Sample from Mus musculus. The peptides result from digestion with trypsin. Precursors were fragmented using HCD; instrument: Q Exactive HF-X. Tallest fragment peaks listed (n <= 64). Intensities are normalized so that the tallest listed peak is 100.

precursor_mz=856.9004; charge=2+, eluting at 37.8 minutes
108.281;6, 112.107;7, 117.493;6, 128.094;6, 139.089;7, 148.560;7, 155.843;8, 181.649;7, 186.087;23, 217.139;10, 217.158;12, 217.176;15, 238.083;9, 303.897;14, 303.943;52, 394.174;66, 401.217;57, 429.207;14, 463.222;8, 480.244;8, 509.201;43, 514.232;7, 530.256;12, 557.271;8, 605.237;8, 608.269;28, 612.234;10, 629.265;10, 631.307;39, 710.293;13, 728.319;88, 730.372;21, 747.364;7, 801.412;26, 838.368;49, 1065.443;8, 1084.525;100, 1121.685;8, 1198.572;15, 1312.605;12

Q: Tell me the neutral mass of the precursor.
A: The expression (m/z − 1.00728) × 2 evaluates to 1711.786 Da.

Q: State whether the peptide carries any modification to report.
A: No, none to report.

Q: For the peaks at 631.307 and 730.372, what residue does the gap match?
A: The step is 99.065; valine (V) has residue mass 99.068 and matches it.

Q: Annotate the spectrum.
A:
401.217  y3
530.256  y4
631.307  y5
730.372  y6
801.412  y7
1084.525  y10
1198.572  y11
1312.605  y12
186.087  b2
629.265  b6
612.234  b6-NH3

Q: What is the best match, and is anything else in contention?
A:
- GQSQNNPGEAVTEPER (very strong, 99%)

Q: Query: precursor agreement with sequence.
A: With a calculated m/z of 856.8954, the error comes to +5.9 ppm.